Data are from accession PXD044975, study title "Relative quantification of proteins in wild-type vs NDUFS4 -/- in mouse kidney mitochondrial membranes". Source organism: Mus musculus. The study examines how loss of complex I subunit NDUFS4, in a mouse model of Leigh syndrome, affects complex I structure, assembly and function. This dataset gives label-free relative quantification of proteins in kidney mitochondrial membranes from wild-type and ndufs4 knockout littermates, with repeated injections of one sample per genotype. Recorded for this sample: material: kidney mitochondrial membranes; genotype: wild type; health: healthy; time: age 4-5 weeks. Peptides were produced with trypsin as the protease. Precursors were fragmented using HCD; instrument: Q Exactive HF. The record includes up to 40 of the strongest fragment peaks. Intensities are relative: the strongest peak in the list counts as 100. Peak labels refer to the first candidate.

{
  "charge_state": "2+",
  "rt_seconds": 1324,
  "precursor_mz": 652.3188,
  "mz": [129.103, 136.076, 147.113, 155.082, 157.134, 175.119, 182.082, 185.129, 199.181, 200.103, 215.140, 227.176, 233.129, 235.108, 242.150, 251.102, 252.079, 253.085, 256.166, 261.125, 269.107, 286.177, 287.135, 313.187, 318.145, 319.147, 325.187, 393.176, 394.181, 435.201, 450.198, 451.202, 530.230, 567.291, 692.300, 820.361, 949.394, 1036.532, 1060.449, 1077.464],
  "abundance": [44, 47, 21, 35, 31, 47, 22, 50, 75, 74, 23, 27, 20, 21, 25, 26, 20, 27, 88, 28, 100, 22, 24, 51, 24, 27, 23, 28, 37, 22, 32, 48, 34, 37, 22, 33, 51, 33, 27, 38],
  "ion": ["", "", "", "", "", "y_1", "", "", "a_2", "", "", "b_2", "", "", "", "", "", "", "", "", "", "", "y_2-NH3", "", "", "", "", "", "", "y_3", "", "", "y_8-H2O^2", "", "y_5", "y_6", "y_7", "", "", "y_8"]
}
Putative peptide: ILQEQQEMER
Probability: 99%
PTMs: none; Theoretical neutral mass: 1302.6238 Da; Share of listed intensity explained: 25%; Bond coverage: 6 of 9; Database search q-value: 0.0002; Taxon: Mus musculus; Measured neutral mass: 1302.623 Da; Order taken from the database: Q6-E7, M8-E9